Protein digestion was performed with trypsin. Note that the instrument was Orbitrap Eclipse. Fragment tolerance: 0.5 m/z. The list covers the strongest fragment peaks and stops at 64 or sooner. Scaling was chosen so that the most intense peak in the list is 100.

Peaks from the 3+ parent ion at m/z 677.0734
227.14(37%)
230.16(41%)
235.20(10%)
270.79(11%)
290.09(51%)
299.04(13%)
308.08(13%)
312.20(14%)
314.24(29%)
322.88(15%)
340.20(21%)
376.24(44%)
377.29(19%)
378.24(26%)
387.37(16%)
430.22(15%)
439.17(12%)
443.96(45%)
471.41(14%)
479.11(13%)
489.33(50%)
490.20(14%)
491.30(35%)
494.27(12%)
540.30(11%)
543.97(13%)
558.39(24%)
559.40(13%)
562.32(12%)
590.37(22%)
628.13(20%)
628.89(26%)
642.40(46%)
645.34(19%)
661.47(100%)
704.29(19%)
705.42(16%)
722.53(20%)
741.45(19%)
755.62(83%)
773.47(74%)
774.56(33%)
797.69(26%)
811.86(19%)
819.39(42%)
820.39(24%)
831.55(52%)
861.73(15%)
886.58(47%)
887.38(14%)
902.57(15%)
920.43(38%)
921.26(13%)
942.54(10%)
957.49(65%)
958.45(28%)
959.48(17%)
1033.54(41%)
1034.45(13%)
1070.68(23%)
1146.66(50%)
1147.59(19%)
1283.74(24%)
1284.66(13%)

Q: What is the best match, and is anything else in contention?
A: [TMT6plex]-LSQSQLALQGLGDLK[TMT6plex] (confident, 99%)

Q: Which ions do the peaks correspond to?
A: y1 (376.24); b2 (430.22); b6^2 (443.96); y2-H2O or y7-H2O^2 (471.41); y2 (489.33); y2 M+1 (490.20); b3-H2O (540.30); b3 (558.39); b4 (645.34); y4 (661.47); b5 (773.47); y5 (774.56); y6 (831.55); b6 (886.58); y7-NH3 (942.54); b7 (957.49); b7 M+1 (958.45); b8 (1070.68)

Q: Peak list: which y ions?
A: y1, y2, y4, y5 and y6.

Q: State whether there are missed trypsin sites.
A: None present.

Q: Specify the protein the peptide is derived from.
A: Histidine--tRNA ligase, mitochondrial (Hars2, Q99KK9), residues 289 to 303.

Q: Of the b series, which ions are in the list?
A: b2, b3, b4, b5, b6, b7 and b8.